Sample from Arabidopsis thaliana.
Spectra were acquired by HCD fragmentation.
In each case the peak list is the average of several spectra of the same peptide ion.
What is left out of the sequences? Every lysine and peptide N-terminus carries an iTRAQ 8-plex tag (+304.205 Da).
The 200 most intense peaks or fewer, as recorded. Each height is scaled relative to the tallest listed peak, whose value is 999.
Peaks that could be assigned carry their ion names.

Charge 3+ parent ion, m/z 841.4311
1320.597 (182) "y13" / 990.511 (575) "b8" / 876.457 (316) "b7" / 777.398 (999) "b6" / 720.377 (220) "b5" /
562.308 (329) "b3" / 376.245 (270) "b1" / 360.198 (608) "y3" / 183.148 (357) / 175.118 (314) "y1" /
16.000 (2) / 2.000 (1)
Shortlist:
- AADSAGVNIVPISFGSAGEDGQR (90%)
PTMs: only the fixed ones; Molecular formula: C100[13C]7H172N31[15N]O38; Calculated mass: 2521.2715 Da; Matched intensity: 91%; Protein: 4-hydroxy-tetrahydrodipicolinate reductase 1, chloroplastic (DAPB1, O80574); Species: Arabidopsis thaliana; Order not fixed by the main ion series: A2-D3, S4-A5, I9-V10, P11-D20, G21-Q22